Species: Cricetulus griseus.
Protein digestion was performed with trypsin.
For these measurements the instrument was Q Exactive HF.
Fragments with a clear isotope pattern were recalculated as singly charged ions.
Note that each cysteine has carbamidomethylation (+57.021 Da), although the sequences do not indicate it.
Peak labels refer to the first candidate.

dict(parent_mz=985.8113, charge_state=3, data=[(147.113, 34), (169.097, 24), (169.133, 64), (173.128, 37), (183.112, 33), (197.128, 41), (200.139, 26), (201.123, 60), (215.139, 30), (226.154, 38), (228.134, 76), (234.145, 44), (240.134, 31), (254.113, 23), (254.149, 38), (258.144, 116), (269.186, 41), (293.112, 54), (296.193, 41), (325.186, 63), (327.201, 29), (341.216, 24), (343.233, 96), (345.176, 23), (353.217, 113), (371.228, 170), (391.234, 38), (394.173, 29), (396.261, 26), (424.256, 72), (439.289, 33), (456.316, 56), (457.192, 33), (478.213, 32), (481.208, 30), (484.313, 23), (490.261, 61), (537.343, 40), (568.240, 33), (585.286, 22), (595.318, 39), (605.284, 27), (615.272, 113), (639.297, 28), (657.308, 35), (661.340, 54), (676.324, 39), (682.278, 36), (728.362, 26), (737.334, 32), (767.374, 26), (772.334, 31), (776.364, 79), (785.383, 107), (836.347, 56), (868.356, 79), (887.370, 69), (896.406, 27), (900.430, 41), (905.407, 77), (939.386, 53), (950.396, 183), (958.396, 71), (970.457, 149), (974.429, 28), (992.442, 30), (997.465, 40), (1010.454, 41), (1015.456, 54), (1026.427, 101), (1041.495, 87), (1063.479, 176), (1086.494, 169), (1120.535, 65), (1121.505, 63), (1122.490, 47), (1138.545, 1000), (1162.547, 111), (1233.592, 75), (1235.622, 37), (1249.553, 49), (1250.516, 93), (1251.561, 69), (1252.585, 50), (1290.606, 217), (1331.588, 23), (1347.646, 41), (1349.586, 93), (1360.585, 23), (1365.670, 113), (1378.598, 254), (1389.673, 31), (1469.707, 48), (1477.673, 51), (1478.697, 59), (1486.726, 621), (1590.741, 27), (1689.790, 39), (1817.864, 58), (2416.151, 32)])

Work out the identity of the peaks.
147.11 y_1 +K; 234.15 y_2 +S; 478.21 y_4 +DE; 615.27 y_5 +H; 728.36 y_6 +L; 785.38 y_7 +G; 970.46 y_9 +GQ; 1041.50 y_10 +A; 1138.55 y_11 +P; 1365.67 y_13 +NL; 226.15 b_2 +KP; 585.29 b_5 +PMM; 900.43 b_8 +SID; 1015.46 b_9 +D; 1086.49 b_10 +A; 1249.55 b_11 +Y; 1378.60 b_12 +E; 1477.67 b_13 +V; 1590.74 b_14 +L; 1817.86 b_16 +NL; 345.18 y_3-H2O; 767.37 y_7-H2O; 896.41 y_8-NH3; 1120.54 y_11-H2O; 1360.59 b_12-H2O; 325.19 internal NLP; 327.20 internal VLN; 341.22 internal LNL; 457.19 internal PPMM; 657.31 internal PPMMSI

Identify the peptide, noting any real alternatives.
KPPMMSIDDAYEVLNLPAGQGLHDESK
Estimated probability: 99%

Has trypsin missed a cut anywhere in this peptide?
No, none.

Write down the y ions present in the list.
y1, y2, y4, y5, y6, y7, y9, y10, y11 and y13.

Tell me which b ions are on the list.
b2, b5, b8, b9, b10, b11, b12, b13, b14 and b16.